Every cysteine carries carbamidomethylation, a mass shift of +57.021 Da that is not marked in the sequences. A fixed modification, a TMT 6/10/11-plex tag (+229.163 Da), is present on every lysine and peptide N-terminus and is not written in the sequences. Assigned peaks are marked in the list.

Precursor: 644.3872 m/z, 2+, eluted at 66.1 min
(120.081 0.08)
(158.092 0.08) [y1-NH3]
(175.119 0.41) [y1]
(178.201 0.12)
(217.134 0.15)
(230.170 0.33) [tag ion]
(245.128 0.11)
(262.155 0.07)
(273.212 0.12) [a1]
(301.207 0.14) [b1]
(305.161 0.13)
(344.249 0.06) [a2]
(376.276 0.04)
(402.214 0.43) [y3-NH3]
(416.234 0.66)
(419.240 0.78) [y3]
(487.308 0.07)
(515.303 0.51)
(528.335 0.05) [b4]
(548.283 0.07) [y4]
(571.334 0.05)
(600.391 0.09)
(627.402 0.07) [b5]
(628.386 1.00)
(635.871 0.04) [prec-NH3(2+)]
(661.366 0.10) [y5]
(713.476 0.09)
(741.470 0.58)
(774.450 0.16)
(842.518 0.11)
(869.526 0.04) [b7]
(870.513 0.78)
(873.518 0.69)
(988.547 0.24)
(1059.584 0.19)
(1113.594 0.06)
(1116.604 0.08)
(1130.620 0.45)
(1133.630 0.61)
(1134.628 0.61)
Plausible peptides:
* AAGVVLEMIR (0.99)
PTMs: only the fixed ones
Chemical formula: C54[13C]4H103N14[15N]O15S
From protein: RuvB-like 2 (Ruvbl2, Q9WTM5)
Residues: 55-64
Probable co-eluting peptide: ADVLLEPFR, charge 2, m/z 644.88; its peaks: b2 416.234, b3 515.303, b4 628.386, b5 741.470, y6 774.450, b6 870.513, y7 873.518, y8 988.547

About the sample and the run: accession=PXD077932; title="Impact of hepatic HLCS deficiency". Organism of origin: Mus musculus. Experimental condition: run type: fraction series; material: liver; genotype: Hlcs floxed; time: 24 h fasted; tmt mix: eGFP-injected control and iCre-injected Hlcs liver knockout; fraction: 9. Protease used: trypsin. Mass spectrometer: Orbitrap Fusion Lumos. Fragmentation method: HCD.